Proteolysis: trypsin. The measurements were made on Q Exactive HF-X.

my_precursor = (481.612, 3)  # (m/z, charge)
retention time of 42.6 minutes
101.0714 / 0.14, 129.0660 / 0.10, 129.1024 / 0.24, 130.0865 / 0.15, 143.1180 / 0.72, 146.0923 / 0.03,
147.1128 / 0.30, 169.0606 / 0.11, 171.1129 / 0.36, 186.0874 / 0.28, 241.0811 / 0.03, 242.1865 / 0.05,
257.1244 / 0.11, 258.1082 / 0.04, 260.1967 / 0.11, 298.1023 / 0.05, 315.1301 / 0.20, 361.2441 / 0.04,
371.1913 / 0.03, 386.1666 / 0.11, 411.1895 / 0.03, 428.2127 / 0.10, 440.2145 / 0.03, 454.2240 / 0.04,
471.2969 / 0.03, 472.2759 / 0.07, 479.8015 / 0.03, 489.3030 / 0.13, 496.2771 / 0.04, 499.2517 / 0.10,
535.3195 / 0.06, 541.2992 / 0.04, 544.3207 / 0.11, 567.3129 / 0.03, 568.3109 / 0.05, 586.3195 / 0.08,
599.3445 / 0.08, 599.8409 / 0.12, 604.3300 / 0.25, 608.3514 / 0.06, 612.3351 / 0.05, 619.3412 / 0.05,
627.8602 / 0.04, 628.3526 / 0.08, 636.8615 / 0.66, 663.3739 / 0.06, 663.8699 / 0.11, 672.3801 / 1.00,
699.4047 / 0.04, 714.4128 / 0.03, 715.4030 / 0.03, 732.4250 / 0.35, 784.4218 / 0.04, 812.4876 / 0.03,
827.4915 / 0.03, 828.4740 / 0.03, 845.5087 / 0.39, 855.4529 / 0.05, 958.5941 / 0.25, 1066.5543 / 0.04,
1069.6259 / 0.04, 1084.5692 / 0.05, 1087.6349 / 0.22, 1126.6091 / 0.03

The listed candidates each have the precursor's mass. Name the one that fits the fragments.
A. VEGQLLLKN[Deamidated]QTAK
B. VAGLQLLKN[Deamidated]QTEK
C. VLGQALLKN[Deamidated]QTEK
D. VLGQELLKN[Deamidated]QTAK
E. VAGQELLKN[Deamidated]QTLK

Final answer: E, VAGQELLKN[Deamidated]QTLK. b and y ions with a match: 2 for A, 5 for B, 2 for C, 2 for D and 15 for E.

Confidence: firm, 99%
Ion assignments: 101.0714 imm(Q), 129.0660 AG internal, 129.1024 y1-H2O, 130.0865 y1-NH3, 143.1180 a2, 147.1128 y1, 171.1129 b2, 186.0874 GQ internal, 242.1865 y2-H2O, 257.1244 AGQ internal, 258.1082 QE internal, 260.1967 y2, 315.1301 GQE internal, 361.2441 y3, 371.1913 QEL internal, 386.1666 AGQE internal, 428.2127 GQEL internal, 471.2969 y4-H2O, 472.2759 y4-NH3, 479.8015 y8++, 489.3030 y4, 535.3195 y9-H2O++, 544.3207 y9++, 586.3195 y5-H2O, 599.3445 y10-H2O++, 599.8409 y10-NH3++, 604.3300 y5, 608.3514 y10++, 627.8602 y11-H2O++, 628.3526 y11-NH3++, 636.8615 y11++, 663.3739 y12-H2O++, 663.8699 y12-NH3++, 672.3801 y12++, 714.4128 y6-H2O, 715.4030 y6-NH3, 732.4250 y6, 827.4915 y7-H2O, 845.5087 y7, 958.5941 y8, 1069.6259 y9-H2O, 1087.6349 y9